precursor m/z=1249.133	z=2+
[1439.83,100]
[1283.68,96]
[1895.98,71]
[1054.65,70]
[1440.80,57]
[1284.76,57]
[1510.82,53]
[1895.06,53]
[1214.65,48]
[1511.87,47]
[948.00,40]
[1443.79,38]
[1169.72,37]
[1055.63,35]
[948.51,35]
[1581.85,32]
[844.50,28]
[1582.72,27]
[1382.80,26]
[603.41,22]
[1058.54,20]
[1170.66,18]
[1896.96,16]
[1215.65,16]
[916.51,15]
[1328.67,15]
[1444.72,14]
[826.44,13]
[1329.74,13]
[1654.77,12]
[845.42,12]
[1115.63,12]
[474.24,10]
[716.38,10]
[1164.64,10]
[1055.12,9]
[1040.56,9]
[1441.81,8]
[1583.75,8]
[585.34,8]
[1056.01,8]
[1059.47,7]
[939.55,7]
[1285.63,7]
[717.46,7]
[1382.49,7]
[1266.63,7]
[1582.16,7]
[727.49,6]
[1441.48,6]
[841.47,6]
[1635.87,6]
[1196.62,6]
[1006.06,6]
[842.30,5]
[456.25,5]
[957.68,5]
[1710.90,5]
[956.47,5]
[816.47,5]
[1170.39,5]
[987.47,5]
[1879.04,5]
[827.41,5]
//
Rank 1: AFGLVDPSEAAGVNDPIQLEAVER 99%
Formula: C109H173N29O38
Calculated mass: 2496.2496 Da
Intensity explained: 80%
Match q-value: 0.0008
Matched peaks:
y13 1439.83
y11 1283.68
y18 isotope 1895.98
y9 1054.65
y13 isotope 1440.80
y11 isotope 1284.76
y14 1510.82
y18 1895.06
b13 1214.65
y14 isotope 1511.87
y18 2+ 948.00
b15 1443.79
y10 1169.72
y15 1581.85
y7 844.50
y12 1382.80
y5 or b6 603.41
b11 1058.54
b13 isotope 1215.65
b9 916.51
b14 1328.67
b15 isotope 1444.72
y7-H2O 826.44
b14 isotope 1329.74
y7 isotope 845.42
b12 1115.63
y4 474.24
y6 716.38
y20 2+ 1055.12
b11-H2O 1040.56
b11 isotope 1059.47
y8-H2O 939.55
y11-NH3 1266.63
b17-H2O 1635.87
b13-H2O 1196.62
y4-H2O 456.25
y8 957.68
y16 1710.90
b10 987.47

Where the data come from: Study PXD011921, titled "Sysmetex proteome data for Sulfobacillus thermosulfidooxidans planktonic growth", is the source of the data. Experimental condition: organism: Sulfobacillus thermosulfidooxidans; strain: DSM 9293; genome: GCF_900176145.1; material: planktonic cells. For digestion, trypsin was used. Instrument used: LTQ Orbitrap Elite. Fragment tolerance: 0.5 m/z.